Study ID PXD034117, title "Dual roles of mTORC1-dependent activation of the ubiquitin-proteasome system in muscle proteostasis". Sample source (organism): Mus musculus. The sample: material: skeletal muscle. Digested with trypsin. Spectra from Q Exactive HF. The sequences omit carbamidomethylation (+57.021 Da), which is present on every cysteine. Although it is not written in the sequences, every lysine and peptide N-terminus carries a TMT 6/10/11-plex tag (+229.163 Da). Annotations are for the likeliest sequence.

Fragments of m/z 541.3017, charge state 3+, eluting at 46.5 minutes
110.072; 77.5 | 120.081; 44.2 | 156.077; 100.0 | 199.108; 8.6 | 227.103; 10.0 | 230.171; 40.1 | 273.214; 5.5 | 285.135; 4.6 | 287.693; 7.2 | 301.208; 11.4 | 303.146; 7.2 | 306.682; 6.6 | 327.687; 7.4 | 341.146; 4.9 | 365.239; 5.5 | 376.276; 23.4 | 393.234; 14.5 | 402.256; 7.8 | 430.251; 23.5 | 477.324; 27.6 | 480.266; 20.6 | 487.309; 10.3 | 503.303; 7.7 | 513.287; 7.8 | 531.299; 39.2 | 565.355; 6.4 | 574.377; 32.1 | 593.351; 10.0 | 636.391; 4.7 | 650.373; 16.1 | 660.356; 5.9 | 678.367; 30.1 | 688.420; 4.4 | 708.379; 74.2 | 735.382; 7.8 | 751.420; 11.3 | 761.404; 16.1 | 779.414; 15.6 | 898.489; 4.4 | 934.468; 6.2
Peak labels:
376.276,y1 +K
477.324,y2 +T
574.377,y3 +P
287.693,y3^2
688.420,y4 +N
393.234,b1 +Y
480.266,b2 +S
593.351,b3 +L
708.379,b4 +D
934.468,b6 +PE
365.239,a1
565.355,a3
341.146,int PEN
230.171,whole tag
Shortlist:
1. YSLDPENPTK: 0.99
Modifications: only the fixed ones | Molecular formula: C67[13C]8H118N14[15N]2O23 | Monoisotopic mass: 1620.8765 Da | Precursor error: +4.2 ppm | Matched intensity: 36% | Backbone bonds with an ion: 8 of 9 | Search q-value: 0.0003 | Observed mass: 1620.883 Da | Order taken from the database: P5-E6